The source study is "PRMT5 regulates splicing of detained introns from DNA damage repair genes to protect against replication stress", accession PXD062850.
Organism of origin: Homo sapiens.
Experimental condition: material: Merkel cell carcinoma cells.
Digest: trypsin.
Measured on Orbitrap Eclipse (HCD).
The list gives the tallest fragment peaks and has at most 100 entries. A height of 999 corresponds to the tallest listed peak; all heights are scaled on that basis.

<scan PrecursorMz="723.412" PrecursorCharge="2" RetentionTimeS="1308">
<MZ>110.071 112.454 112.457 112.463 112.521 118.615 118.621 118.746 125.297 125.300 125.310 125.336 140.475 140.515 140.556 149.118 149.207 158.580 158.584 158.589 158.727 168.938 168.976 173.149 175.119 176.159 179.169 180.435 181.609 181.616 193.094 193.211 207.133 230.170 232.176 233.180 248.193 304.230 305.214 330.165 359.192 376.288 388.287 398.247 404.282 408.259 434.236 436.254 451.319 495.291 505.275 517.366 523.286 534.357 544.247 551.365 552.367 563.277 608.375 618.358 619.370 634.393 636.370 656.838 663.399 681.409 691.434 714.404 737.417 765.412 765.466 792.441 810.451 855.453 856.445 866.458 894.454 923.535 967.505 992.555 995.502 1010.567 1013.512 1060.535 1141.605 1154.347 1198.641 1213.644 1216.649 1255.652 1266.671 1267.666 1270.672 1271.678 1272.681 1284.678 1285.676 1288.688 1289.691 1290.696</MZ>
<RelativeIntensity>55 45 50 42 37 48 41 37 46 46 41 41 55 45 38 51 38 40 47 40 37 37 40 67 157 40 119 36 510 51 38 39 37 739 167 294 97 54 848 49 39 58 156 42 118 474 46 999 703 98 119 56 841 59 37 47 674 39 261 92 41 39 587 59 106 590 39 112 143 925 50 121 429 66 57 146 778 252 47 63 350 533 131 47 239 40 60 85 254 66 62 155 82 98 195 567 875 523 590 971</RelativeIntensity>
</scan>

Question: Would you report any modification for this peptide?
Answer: Yes, it is modified: a TMTpro tag on the N-terminus and a TMTpro tag on K7.

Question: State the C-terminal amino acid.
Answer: K (lysine).

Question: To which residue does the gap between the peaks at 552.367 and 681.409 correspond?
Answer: The difference is 129.042, which corresponds to glutamate (E), residue mass 129.043.

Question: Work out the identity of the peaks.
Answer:
- 451.319: y1 +K(tmtpro)
- 552.367: y2 +T
- 681.409: y3 +E
- 810.451: y4 +E
- 923.535: y5 +L
- 1010.567: y6 +S
- 436.254: b1 +(tmtpro)-M
- 523.286: b2 +S
- 636.370: b3 +L
- 765.412: b4 +E
- 894.454: b5 +E
- 995.502: b6 +T
- 534.357: y2-H2O
- 663.399: y3-H2O
- 792.441: y4-H2O
- 992.555: y6-H2O
- 505.275: b2-H2O
- 618.358: b3-H2O
- 408.259: a1
- 495.291: a2
- 608.375: a3
- 737.417: a4
- 866.458: a5
- 967.505: a6
- 714.404: parent-H2O++
- 330.165: SLE internal
- 305.214: cleaved tag

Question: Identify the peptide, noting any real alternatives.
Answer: (tmtpro)-MSLEETK(tmtpro), confident, 99%

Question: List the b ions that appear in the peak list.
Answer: b1, b2, b3, b4, b5 and b6.

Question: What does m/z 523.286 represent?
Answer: The identity of the m/z 523.286 peak is b2: the first 2 residues (MS), charge 1+.

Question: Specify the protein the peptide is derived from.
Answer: G protein pathway suppressor 2 (GPS2, Q13227), residues 60 to 66.